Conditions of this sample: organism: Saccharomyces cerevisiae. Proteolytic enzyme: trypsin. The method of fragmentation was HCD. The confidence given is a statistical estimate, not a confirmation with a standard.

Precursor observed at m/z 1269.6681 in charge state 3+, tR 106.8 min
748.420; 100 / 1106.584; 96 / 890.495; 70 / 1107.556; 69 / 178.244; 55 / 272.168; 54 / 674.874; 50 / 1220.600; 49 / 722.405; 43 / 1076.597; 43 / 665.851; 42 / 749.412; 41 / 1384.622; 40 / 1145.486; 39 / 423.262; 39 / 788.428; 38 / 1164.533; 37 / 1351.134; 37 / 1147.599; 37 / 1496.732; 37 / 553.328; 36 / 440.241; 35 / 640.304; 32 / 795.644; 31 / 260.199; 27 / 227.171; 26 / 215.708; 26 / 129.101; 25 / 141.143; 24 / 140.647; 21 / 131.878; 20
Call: KPVDLHTVWANSIILSADVNHLYNPNFPEVYLK, 0.60
Assignments: 260.199 y2, 423.262 y3, 748.420 y6, 1106.584 y9, 553.328 b5, 890.495 b8, 1076.597 b9, 129.101 y1-H2O, 665.851 b12-H2O^2, 722.405 b13-H2O^2, 1147.599 b21-NH3^2